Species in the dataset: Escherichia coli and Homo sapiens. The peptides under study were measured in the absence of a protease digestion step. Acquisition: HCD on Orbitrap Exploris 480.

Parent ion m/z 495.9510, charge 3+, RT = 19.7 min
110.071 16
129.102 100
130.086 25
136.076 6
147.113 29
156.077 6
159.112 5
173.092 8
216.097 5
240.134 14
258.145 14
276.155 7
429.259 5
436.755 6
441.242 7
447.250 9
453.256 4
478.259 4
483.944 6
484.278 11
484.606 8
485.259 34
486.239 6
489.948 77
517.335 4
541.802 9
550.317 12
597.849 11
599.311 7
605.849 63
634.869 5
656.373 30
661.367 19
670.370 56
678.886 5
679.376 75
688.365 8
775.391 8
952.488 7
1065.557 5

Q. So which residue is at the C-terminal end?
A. Lysine, K.

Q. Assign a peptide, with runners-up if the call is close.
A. AEREIVRDIKEK (confident, 99%)

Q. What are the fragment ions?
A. 129.10 is y1-H2O, 130.09 is y1-NH3, 147.11 is y1, 173.09 is a2, 258.15 is y2-H2O, 276.16 is y2, 429.26 is y10+++, 485.26 is b8++, 489.95 is precursor-H2O+++, 517.34 is y4, 541.80 is b9++, 599.31 is b5, 605.85 is b10++, 634.87 is y10-NH3++, 661.37 is b11-H2O++, 670.37 is b11++, 952.49 is b8-NH3